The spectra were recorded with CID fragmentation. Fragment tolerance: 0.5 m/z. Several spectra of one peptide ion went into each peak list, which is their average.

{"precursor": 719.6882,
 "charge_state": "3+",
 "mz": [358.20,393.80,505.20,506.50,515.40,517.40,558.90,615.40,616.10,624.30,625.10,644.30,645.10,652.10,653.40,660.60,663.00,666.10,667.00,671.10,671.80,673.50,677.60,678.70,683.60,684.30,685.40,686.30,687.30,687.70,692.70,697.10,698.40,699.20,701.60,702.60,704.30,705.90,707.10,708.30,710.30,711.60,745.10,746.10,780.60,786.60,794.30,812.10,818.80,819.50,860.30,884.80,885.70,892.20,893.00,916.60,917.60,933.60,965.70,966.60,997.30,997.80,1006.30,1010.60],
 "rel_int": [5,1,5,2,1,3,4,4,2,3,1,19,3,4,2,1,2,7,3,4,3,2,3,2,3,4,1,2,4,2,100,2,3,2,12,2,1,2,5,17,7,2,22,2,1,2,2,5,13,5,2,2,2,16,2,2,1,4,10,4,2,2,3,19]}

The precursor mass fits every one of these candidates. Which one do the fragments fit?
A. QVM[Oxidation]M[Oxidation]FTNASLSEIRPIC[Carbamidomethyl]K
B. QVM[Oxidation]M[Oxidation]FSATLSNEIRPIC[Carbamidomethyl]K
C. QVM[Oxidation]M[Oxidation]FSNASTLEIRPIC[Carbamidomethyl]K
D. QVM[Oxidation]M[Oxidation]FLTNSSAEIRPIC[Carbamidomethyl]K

B, sequence QVM[Oxidation]M[Oxidation]FSATLSNEIRPIC[Carbamidomethyl]K. Looking at matched b and y ions, we get 10 for A, 14 for B, 11 for C and 10 for D.

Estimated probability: 99%
Annotated peaks: b4-NH3 (505.20) | y4 (517.40) | y9^2 (558.90) | y10^2 (615.40) | y16^3 (644.30) | y11^2 (666.10) | y5 (673.50) | b12^2 (686.30) | y12-H2O^2 (692.70) | y12^2 (701.60) | y13^2 (745.10) | y14^2 (818.80) | y15^2 (892.20) | y16^2 (965.70)